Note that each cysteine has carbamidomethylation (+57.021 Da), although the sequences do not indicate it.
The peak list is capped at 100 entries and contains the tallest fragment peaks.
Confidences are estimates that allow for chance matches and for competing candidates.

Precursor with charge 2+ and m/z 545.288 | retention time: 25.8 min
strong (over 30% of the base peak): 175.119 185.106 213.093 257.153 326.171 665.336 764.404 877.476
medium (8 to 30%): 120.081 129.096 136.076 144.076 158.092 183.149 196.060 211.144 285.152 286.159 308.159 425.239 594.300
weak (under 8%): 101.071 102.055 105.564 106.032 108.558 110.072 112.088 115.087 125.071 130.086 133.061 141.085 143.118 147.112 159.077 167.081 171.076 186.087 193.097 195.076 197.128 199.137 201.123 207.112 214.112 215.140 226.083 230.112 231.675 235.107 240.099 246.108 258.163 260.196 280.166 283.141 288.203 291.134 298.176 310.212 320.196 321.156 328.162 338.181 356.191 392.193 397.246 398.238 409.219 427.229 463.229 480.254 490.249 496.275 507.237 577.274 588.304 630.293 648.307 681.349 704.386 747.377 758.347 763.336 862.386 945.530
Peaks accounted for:
175.119	y(1) +R
338.181	y(2) +Y
409.219	y(3) +A
480.254	y(4) +A
594.300	y(5) +N
665.336	y(6) +A
764.404	y(7) +V
326.171	b(3) +DPI
425.239	b(4) +V
496.275	b(5) +A
681.349	b(7) +NA
158.092	y(1)-NH3
321.156	y(2)-NH3
392.193	y(3)-NH3
463.229	y(4)-NH3
577.274	y(5)-NH3
648.307	y(6)-NH3
747.377	y(7)-NH3
195.076	b(2)-H2O
308.159	b(3)-H2O
298.176	a(3)
397.246	a(4)
183.149	internal PI-CO
186.087	internal AN
207.112	internal AY-CO
211.144	internal PI
235.107	internal AY
310.212	internal PIV
328.162	internal ANAA
356.191	internal VANA
398.238	internal IVAN
112.088	R-NH3 immonium
136.076	Y immonium
Best match: DPIVANAAYR (99%)
Molecular formula: C48H76N14O15
Intensity explained: 52%
From protein: Focadhesin (FOCAD, Q5VW36)
Protein positions: 703-712
Measured neutral mass: 1088.561 Da

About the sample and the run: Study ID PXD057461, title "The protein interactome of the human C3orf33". The specimen is from Homo sapiens. Recorded for this sample: strain: U2OS; material: cells; genotype: stable expression of 3xFlag-tagged C3orf33; treatment: anti-Flag affinity purification; medium: DMEM high glucose with 10% FBS; extract: anti-Flag bead eluate (3xFlag peptide competition). The peptides come from proteins digested with trypsin. For these measurements the instrument was Q Exactive.